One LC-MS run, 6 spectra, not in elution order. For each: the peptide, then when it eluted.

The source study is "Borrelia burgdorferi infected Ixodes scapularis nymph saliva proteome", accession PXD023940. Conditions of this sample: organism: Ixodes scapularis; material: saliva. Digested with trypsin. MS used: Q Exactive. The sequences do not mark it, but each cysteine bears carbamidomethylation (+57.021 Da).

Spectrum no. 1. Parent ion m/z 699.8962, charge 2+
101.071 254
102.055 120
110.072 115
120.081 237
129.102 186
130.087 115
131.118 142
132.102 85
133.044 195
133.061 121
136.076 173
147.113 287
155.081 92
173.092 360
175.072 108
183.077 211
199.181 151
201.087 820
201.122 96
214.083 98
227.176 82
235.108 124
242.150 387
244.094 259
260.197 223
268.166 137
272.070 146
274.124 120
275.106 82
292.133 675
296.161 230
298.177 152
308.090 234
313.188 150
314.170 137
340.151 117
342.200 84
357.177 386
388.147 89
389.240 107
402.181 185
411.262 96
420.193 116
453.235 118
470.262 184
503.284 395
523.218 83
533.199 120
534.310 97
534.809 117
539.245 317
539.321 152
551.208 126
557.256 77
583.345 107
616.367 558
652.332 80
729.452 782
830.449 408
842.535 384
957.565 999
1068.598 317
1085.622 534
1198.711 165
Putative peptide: EALQDILLNEIK
ID confidence: near certain
Peaks accounted for: 147.11 (y1), 260.20 (y2), 389.24 (y3), 503.28 (y4), 616.37 (y5), 729.45 (y6), 842.54 (y7), 957.57 (y8), 1085.62 (y9), 1198.71 (y10), 201.09 (b2), 314.17 (b3), 557.26 (b5), 129.10 (y1-H2O), 130.09 (y1-NH3), 1068.60 (y9-NH3), 534.31 (y9-H2O^2+), 183.08 (b2-H2O), 296.16 (b3-H2O), 539.25 (b5-H2O), 652.33 (b6-H2O), 102.06 (a1), 173.09 (a2), 199.18 (internal-IL-CO), 227.18 (internal-IL), 242.15 (internal-LQ), 244.09 (internal-QD), 313.19 (internal-ALQ), 342.20 (internal-DIL), 357.18 (internal-LQD), 470.26 (internal-LQDI), 101.07 (imm(Q)), 534.81 (y9-H2O^2+ isotope)
Recorded at 99.0 min

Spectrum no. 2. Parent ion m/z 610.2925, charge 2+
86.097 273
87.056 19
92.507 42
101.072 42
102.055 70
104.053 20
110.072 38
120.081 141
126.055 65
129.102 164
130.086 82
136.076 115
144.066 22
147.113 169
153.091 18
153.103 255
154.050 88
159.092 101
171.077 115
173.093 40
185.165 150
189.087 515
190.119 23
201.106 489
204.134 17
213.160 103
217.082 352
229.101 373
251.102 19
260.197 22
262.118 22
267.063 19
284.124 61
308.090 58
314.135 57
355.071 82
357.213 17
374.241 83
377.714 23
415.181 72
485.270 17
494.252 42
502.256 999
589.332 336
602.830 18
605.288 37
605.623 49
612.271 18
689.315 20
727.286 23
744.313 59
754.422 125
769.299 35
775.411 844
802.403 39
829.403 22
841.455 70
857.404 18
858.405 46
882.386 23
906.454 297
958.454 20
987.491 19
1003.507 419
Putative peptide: SEPMWSQNIK
ID confidence: near certain
Peaks accounted for: 147.11 (y1), 260.20 (y2), 374.24 (y3), 589.33 (y5), 775.41 (y6), 906.45 (y7), 1003.51 (y8), 502.26 (y8^2+), 217.08 (b2), 314.14 (b3), 129.10 (y1-H2O), 130.09 (y1-NH3), 357.21 (y3-NH3), 485.27 (y4-NH3), 189.09 (a2), 201.11 (internal-PM-CO), 229.10 (internal-PM), 415.18 (internal-PMW), 744.31 (internal-PMWSQN), 86.10 (imm(L/I)), 87.06 (imm(N)), 101.07 (imm(Q)), 102.06 (imm(E)), 104.05 (imm(M)), 159.09 (imm(W))
Recorded at 61.9 min

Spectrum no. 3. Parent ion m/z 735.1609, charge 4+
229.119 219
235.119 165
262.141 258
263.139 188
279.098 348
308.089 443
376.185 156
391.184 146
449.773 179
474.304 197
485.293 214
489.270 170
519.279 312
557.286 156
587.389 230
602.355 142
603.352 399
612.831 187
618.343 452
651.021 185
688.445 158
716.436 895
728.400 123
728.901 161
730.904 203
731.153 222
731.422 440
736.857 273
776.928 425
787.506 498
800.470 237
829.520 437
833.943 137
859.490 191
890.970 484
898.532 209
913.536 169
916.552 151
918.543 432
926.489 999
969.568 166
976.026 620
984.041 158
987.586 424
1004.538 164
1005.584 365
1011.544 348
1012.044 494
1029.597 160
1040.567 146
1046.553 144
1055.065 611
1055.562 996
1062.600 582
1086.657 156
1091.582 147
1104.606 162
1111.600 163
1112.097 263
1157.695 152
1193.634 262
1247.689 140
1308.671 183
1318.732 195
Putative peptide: KVFLDLLSAVANNPHAAFGLQLVKEDK
ID confidence: near certain
Peaks accounted for: 262.14 (y2), 391.18 (y3), 519.28 (y4), 618.34 (y5), 731.42 (y6), 859.49 (y7), 1029.60 (y9), 1247.69 (y11), 1318.73 (y12), 728.40 (y13^2+), 776.93 (y14^2+), 833.94 (y15^2+), 890.97 (y16^2+), 926.49 (y17^2+), 976.03 (y18^2+), 651.02 (y18^3+), 1011.54 (y19^2+), 1055.07 (y20^2+), 1111.60 (y21^2+), 603.35 (b5), 716.44 (b6), 829.52 (b7), 916.55 (b8), 987.59 (b9), 1086.66 (b10), 1157.70 (b11), 1046.55 (y20-NH3^2+), 898.53 (b8-H2O), 449.77 (b8-H2O^2+), 969.57 (b9-H2O), 485.29 (b9-H2O^2+), 688.45 (a6), 730.90 (p-NH3^4+), 229.12 (internal-LD), 235.12 (internal-PH), 376.19 (internal-FLD), 489.27 (internal-FLDL), 728.90 (y13^2+ isotope), 731.15 (p-NH3^4+ isotope), 1012.04 (y19^2+ isotope), 1055.56 (y20^2+ isotope), 1112.10 (y21^2+ isotope)
Recorded at 101.1 min

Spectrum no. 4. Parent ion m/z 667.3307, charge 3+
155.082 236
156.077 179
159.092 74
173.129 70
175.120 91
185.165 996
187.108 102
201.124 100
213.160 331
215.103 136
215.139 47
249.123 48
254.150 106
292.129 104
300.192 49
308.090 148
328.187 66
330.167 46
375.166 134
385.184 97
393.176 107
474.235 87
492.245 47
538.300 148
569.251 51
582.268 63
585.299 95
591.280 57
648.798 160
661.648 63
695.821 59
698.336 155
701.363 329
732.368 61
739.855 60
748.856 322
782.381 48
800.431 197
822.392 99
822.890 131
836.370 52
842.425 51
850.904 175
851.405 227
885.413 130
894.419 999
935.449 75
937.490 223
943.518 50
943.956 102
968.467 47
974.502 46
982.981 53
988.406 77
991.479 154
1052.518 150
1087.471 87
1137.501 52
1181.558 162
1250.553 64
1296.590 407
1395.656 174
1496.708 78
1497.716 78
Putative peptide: LVSGFTVDEDHVYSLYR
ID confidence: near certain
Peaks accounted for: 175.12 (y1), 538.30 (y4), 701.36 (y5), 800.43 (y6), 937.49 (y7), 1052.52 (y8), 1181.56 (y9), 591.28 (y9^2+), 1296.59 (y10), 648.80 (y10^2+), 1395.66 (y11), 698.34 (y11^2+), 1496.71 (y12), 748.86 (y12^2+), 822.39 (y13^2+), 850.90 (y14^2+), 894.42 (y15^2+), 943.96 (y16^2+), 213.16 (b2), 300.19 (b3), 739.86 (y12-H2O^2+), 885.41 (y15-H2O^2+), 185.17 (a2), 173.13 (internal-TV-CO), 187.11 (internal-VS), 201.12 (internal-TV), 215.10 (internal-VD), 249.12 (internal-FT), 292.13 (internal-SGF), 393.18 (internal-SGFT), 822.89 (y13^2+ isotope), 851.41 (y14^2+ isotope), 1497.72 (y12 isotope)
Recorded at 80.3 min

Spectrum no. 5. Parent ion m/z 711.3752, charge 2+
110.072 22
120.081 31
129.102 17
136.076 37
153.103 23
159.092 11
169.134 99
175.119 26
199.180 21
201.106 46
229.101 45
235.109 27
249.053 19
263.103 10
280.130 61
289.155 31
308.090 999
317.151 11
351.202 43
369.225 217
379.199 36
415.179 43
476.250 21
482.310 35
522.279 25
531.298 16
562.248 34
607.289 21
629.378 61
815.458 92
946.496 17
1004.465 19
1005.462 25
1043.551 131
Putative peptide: [-17.0265]-QAPVPMWFIPPR
ID confidence: near certain
Peaks accounted for: 175.12 (y1), 369.23 (y3), 482.31 (y4), 629.38 (y5), 815.46 (y6), 946.50 (y7), 1043.55 (y8), 522.28 (y8^2+), 280.13 (b3), 379.20 (b4), 476.25 (b5), 607.29 (b6), 263.10 (b3-NH3), 351.20 (a4), 415.18 (internal-PMW), 562.25 (internal-PMWF), 120.08 (imm(F)), 159.09 (imm(W))
Recorded at 114.0 min

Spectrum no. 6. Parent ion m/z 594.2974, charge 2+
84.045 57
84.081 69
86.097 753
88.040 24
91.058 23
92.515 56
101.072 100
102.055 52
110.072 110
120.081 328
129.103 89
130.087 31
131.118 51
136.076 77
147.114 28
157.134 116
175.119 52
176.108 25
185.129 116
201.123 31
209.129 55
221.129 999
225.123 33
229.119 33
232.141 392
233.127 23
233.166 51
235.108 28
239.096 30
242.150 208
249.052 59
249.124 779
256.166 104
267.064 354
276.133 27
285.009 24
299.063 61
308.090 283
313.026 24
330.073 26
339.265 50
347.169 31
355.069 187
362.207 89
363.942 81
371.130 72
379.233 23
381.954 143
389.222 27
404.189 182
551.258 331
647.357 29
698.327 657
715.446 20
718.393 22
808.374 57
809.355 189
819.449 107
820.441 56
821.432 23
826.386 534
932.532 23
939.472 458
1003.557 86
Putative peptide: TFIQFFGDGR
ID confidence: near certain
Peaks accounted for: 175.12 (y1), 232.14 (y2), 347.17 (y3), 404.19 (y4), 551.26 (y5), 276.13 (y5^2+), 698.33 (y6), 826.39 (y7), 939.47 (y8), 249.12 (b2), 362.21 (b3), 808.37 (y7-H2O), 809.36 (y7-NH3), 221.13 (a2), 242.15 (internal-IQ), 389.22 (internal-FIQ), 84.05 (imm(Q-NH3)), 86.10 (imm(L/I)), 88.04 (imm(D)), 101.07 (imm(Q)), 120.08 (imm(F))
Recorded at 90.4 min